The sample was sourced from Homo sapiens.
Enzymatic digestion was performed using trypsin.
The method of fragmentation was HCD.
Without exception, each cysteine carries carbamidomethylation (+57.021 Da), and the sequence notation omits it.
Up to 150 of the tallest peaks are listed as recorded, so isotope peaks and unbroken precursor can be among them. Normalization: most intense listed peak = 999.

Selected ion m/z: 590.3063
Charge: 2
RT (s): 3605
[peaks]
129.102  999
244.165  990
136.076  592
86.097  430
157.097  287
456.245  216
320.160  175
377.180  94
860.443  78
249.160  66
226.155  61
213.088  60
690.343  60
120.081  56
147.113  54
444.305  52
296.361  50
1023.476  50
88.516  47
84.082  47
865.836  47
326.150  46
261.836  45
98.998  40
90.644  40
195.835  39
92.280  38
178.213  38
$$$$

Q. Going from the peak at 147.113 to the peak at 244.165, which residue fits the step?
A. A gap of 97.052 fits proline (P), residue mass 97.053.

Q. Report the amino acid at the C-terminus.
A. Lysine [K].

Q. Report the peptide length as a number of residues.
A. It contains 10 residues.

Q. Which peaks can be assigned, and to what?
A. 147.113 is y1 +K | 244.165 is y2 +P | 456.245 is y4 +PD | 690.343 is y6 +SF | 860.443 is y8 +GI | 157.097 is b1 +(carb)-I | 320.160 is b2 +Y | 377.180 is b3 +G | 226.155 is y2-H2O | 129.102 is a1 | 213.088 is int. PD | 84.082 is K-NH3 immonium | 86.097 is L/I immonium | 120.081 is F immonium | 136.076 is Y immonium

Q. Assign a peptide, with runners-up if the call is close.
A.
#1 (carb)-IYGISFPDPK: almost certain, 99%